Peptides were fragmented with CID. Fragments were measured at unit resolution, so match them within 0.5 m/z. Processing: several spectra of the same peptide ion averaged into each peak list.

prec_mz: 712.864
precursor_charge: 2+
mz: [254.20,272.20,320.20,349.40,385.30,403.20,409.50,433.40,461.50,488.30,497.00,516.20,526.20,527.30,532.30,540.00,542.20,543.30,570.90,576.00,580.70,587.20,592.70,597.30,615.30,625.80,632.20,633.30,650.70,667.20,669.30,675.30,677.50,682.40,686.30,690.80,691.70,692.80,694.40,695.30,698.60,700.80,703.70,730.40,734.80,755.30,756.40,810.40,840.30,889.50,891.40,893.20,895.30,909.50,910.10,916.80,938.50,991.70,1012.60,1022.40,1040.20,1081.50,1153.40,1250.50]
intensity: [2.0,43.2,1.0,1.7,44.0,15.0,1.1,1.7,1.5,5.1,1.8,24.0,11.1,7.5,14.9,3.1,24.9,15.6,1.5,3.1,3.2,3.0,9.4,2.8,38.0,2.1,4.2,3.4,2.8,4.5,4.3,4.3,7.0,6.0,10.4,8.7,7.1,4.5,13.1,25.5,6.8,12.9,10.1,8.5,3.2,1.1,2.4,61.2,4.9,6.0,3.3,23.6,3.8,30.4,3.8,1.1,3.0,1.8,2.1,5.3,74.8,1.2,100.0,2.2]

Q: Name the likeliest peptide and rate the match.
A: E[Glu->pyro-Glu]YQIVDYFLPR 99%

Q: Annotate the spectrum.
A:
254.20: y2-H2O
272.20: y2
385.30: y3
403.20: b3
488.30: a4
516.20: b4
532.30: y4
576.00: y9^2
597.30: b5-H2O
615.30: b5
695.30: y5
703.70: prec-H2O^2
730.40: b6
810.40: y6
891.40: y7-H2O
893.20: b7
909.50: y7
1040.20: b8
1153.40: b9
1250.50: b10

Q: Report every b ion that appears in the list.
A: b3, b4, b5, b6, b7, b8, b9 and b10.

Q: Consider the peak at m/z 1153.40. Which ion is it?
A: What appears at m/z 1153.40 is b9, namely the first 9 residues (EYQIVDYFL), charge 1+.

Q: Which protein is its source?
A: Small ribosomal subunit protein uS5 (rps2, O74892), residues 64 to 74.

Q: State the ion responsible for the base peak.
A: The signal at m/z 1153.40 corresponds to b9, namely the first 9 residues (EYQIVDYFL), charge 1+.